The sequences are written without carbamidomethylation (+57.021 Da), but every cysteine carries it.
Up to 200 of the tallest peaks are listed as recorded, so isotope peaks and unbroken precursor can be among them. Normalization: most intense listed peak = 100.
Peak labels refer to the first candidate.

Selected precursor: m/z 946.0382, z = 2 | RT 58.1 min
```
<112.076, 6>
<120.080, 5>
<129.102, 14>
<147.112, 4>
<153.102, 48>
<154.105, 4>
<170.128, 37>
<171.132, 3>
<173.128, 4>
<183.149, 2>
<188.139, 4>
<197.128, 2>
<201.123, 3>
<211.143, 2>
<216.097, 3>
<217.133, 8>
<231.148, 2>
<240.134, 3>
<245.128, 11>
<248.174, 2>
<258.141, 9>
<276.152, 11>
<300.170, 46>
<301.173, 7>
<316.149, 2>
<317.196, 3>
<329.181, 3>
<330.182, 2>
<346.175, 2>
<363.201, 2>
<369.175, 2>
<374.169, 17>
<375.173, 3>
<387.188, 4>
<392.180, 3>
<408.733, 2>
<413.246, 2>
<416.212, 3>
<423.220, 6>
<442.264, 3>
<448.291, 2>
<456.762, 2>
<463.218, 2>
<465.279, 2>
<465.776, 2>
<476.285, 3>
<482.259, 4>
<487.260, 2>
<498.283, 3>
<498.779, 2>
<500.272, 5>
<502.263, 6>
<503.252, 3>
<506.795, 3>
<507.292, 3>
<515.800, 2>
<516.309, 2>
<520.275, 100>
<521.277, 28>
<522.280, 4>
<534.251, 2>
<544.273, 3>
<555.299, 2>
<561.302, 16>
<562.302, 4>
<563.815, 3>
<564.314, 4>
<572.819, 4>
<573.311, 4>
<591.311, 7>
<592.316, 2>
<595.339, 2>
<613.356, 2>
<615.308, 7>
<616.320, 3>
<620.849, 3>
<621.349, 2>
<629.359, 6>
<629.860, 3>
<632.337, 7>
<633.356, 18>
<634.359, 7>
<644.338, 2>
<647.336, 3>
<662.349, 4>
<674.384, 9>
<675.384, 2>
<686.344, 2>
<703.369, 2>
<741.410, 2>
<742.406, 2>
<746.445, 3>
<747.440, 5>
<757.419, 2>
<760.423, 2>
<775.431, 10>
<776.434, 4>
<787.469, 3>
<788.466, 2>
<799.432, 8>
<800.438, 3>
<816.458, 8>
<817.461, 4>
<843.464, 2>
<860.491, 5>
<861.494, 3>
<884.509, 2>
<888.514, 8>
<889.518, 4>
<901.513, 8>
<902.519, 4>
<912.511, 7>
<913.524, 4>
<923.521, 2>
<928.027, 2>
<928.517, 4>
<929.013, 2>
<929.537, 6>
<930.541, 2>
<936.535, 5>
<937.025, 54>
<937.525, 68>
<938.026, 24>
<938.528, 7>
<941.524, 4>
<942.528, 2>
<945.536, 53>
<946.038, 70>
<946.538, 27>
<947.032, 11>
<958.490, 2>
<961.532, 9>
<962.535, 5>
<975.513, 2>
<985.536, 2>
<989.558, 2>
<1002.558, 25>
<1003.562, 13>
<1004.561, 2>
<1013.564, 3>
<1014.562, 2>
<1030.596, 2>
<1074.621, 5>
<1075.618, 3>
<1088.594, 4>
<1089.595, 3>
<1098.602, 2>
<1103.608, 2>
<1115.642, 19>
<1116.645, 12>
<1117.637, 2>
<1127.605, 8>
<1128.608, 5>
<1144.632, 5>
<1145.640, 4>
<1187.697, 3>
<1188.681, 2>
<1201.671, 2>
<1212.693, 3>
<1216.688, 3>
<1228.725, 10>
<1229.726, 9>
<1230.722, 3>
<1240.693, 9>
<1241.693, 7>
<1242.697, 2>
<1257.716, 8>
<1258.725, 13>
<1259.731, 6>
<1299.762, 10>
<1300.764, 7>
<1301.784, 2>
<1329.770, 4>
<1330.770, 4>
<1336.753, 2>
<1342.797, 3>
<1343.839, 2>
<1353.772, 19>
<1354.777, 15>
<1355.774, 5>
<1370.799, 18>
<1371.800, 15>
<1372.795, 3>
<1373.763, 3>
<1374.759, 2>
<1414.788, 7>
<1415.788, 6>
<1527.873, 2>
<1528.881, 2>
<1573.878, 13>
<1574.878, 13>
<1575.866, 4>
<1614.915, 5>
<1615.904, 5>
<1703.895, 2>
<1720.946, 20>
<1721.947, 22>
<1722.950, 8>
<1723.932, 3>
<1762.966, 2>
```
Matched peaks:
* 147.112 = y1
* 276.152 = y2
* 423.220 = y3
* 520.275 = y4
* 633.356 = y5
* 746.445 = y6
* 860.491 = y7
* 961.532 = y8
* 1074.621 = y9
* 1187.697 = y10
* 1258.725 = y11
* 1373.763 = y12
* 1573.878 = y14
* 1720.946 = y15
* 573.311 = b10^2
* 1615.904 = b14
* 129.102 = y1-H2O
* 258.141 = y2-H2O
* 502.263 = y4-H2O
* 503.252 = y4-NH3
* 843.464 = y7-NH3
* 300.170 = b2-H2O
* 615.308 = b5-H2O
* 686.344 = b6-H2O
* 799.432 = b7-H2O
* 912.511 = b8-H2O
* 456.762 = b8-H2O^2
* 1013.564 = b9-H2O
* 1127.605 = b10-H2O
* 1240.693 = b11-H2O
* 620.849 = b11-H2O^2
* 1353.772 = b12-H2O
* 937.025 = precursor-H2O^2
* 173.128 = int(SL-CO)
* 183.149 = int(LP-CO)
* 201.123 = int(SL)
* 211.143 = int(LP)
* 216.097 = int(TN)
* 217.133 = int(PF-CO)
* 245.128 = int(PF)
* 316.149 = int(SLD)
* 329.181 = int(ITN)
* 374.169 = int(PFE)
* 387.188 = int(SLDA)
* 442.264 = int(LITN)
* 463.218 = int(FSLD)
* 120.080 = imm F
* 301.173 = b2-H2O 13C
* 375.173 = int(PFE) 13C
* 521.277 = y4 13C
* 522.280 = y4 13C2
* 621.349 = b11-H2O^2 13C
* 634.359 = y5 13C
* 800.438 = b7-H2O 13C
* 861.494 = y7 13C
* 937.525 = precursor-H2O^2 13C
* 938.026 = precursor-H2O^2 13C2
* 938.528 = precursor-H2O^2 13C3
* 962.535 = y8 13C
* 1014.562 = b9-H2O 13C
* 1075.618 = y9 13C
* 1128.608 = b10-H2O 13C
* 1241.693 = b11-H2O 13C
* 1242.697 = b11-H2O 13C2
* 1259.731 = y11 13C
* 1354.777 = b12-H2O 13C
* 1355.774 = b12-H2O 13C2
* 1374.759 = y12 13C
* 1574.878 = y14 13C
* 1721.947 = y15 13C
* 1722.950 = y15 13C2
Likeliest peptide: [Acetyl]-KFSLDALITNILPFEK (prob. 90%)
PTMs: acetylation on the N-terminus
Calculated mass: 1890.0503 Da
Precursor error: +6.1 ppm
Bonds covered: 14 of 15
Protein match: Alcohol dehydrogenase 1C (ADH1C, P00326)
Protein's organism: Homo sapiens
Residues whose order the peaks leave open: S3-L4

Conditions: The sample originates from Homo sapiens. Enzymatic digestion was performed using trypsin. Peptides were fragmented with HCD.